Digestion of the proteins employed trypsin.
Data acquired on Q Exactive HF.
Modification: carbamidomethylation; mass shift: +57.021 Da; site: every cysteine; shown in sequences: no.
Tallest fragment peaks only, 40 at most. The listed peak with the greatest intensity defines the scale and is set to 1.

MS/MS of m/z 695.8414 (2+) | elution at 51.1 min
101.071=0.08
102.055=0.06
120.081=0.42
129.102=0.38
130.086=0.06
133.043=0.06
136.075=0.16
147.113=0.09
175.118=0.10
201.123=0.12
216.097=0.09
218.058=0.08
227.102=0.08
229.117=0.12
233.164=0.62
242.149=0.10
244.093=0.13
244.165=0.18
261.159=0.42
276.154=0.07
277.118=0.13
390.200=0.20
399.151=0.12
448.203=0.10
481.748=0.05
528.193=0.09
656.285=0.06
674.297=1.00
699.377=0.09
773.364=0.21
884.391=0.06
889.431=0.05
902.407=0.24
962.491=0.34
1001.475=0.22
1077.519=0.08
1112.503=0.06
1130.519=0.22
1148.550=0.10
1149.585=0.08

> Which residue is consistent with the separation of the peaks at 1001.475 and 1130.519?
A residue mass of 129.043, that of glutamate (E), matches the observed gap of 129.044.

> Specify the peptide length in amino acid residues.
The peptide is 12 residues long.

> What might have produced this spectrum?
LFEVEVPEGDEK, probability 99%

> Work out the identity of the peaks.
102.06 -> immonium E | 120.08 -> immonium F | 129.10 -> y(1)-H2O | 130.09 -> y(1)-NH3 | 147.11 -> y(1) | 201.12 -> internal EV-CO | 227.10 -> internal PE | 229.12 -> internal EV | 233.16 -> a(2) | 261.16 -> b(2) | 276.15 -> y(2) | 277.12 -> internal FE | 390.20 -> b(3) | 399.15 -> internal PEGD | 448.20 -> y(4) | 528.19 -> internal PEGDE | 656.29 -> y(6)-H2O | 674.30 -> y(6) | 773.36 -> y(7) | 884.39 -> y(8)-H2O | 902.41 -> y(8) | 1001.48 -> y(9) | 1112.50 -> y(10)-H2O | 1130.52 -> y(10)